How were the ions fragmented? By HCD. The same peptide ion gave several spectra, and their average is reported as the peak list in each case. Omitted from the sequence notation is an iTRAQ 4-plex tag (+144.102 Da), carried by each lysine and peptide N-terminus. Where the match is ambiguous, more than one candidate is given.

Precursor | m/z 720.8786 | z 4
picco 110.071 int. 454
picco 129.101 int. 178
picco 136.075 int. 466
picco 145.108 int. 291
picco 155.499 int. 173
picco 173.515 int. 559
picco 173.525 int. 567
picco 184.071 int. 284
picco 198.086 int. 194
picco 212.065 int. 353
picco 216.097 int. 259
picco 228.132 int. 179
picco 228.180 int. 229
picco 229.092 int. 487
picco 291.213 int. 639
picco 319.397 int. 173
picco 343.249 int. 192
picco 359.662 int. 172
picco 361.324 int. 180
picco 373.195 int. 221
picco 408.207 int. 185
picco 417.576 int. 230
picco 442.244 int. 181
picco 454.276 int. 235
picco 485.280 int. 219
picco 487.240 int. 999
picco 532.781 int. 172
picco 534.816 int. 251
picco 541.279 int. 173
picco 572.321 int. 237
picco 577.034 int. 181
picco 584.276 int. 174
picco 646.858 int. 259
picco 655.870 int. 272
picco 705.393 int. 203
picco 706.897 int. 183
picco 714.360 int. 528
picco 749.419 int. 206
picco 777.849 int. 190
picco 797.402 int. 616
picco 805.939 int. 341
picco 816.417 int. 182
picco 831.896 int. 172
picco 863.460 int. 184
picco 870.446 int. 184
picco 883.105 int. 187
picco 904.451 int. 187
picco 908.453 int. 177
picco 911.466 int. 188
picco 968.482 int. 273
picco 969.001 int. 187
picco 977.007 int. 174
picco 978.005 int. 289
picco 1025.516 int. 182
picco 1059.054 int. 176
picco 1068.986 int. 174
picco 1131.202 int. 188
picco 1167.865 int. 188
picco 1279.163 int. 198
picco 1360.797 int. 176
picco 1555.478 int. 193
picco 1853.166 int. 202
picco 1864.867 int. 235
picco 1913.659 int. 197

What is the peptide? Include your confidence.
{"NNNINTLNNNNSVQNVNKEYK": "99%"}

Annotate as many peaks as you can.
b3 487.240; y1 291.213; b6-H2O 797.402; b5 714.360; Y immonium 136.075; y11++ 805.939; whole tag 145.108; y14-NH3++ 968.482; y8++ 655.870; y8-H2O++ 646.858; y6++ 534.816; y2 454.276; b2 373.195; y5++ 485.280; y9++ 705.393; b7-NH3 911.466; b8-NH3 1025.516; y14++ 977.007

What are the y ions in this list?
y1, y2, y5, y6, y8, y9, y11 and y14.

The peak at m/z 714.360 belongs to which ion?
The signal at m/z 714.360 is annotated b5: the first 5 residues (NNNIN), charge 1+.